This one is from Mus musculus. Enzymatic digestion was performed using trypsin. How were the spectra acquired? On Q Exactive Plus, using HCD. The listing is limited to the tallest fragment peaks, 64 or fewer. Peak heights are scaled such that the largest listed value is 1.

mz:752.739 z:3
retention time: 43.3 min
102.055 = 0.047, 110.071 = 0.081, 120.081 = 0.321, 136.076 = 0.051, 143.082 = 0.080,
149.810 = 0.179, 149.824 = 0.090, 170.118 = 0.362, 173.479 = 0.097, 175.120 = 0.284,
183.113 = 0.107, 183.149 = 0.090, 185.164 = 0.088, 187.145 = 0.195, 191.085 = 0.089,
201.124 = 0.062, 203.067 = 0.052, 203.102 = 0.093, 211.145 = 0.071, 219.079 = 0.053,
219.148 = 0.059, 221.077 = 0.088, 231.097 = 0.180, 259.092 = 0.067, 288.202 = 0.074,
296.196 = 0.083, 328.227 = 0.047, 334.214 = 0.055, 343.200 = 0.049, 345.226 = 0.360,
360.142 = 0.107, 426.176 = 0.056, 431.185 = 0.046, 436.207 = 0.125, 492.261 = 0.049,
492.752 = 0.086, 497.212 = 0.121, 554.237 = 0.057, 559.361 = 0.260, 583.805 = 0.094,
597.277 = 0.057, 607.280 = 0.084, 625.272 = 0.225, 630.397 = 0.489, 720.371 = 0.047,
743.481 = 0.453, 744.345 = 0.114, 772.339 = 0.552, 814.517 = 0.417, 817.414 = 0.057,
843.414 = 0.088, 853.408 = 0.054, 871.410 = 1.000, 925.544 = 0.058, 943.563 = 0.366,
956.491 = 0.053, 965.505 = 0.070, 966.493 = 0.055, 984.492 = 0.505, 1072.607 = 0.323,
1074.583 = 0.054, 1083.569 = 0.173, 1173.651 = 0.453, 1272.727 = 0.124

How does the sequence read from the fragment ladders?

Precursor (3+) at m/z 752.739: neutral mass 2255.195 Da.

With water plus a proton (19.018) as the starting point, the y ladder from the C-terminus reads:
y1 175.120: +156.102 = R
y2 288.202: +113.082 = L/I
y3 345.226: +57.024 = G
y? 559.361: +214.135 = a mass that would fit L/I + T
y? 630.397: +71.036 = A
y? 743.481: +113.084 = L/I
y? 814.517: +71.036 = A
y? 943.563: +129.046 = E
y? 1072.607: +129.044 = E
y? 1173.651: +101.044 = T
y? 1272.727: +99.076 = V
Remaining mass between the last y ion and MH+: 983.48 = residues left unassigned

Series: b; read from: N-terminus; start: a proton (1.007):
b? 426.176: +425.169 = residues left unassigned
b? 497.212: +71.036 = A
b? 554.237: +57.025 = G
b? 625.272: +71.035 = A
b? 772.339: +147.067 = F
b? 871.410: +99.071 = V
b? 984.492: +113.082 = L/I
b? 1083.569: +99.077 = V

Combined: [425.169 Da]AGAFVLVTEEALA[214.135 Da]GLR. These steps give only the mass of each gap. Leu and Ile weigh the same, so both are written L.

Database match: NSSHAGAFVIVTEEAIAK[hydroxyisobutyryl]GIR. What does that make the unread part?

NSSH accounts for the 425.169 gap (calc. 425.166).
K[hydroxyisobutyryl] accounts for the 214.135 gap (calc. 214.132).
Total: 2255.191 Da calculated, 2255.195 Da from the precursor.

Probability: 90%
Identified fragments: 102.055 [imm E] | 110.071 [imm H] | 120.081 [imm F] | 175.120 [y1] | 183.113 [VT-H2O internal] | 201.124 [VT internal] | 203.102 [TE-CO internal] | 231.097 [TE internal] | 259.092 [EE internal] | 288.202 [y2] | 343.200 [AK[hydroxyisobutyryl]G internal] | 345.226 [y3] | 360.142 [TEE internal] | 426.176 [b4] | 436.207 [b9++] | 492.752 [b10++] | 497.212 [b5] | 554.237 [b6] | 559.361 [y4] | 583.805 [b12-H2O++] | 597.277 [a7] | 625.272 [b7] | 630.397 [y5] | 743.481 [y6] | 744.345 [a8] | 772.339 [b8] | 814.517 [y7] | 843.414 [a9] | 853.408 [b9-H2O] | 871.410 [b9] | 925.544 [y8-H2O] | 943.563 [y8] | 956.491 [b18++] | 966.493 [b10-H2O] | 984.492 [b10] | 1072.607 [y9] | 1083.569 [b11] | 1173.651 [y10] | 1272.727 [y11]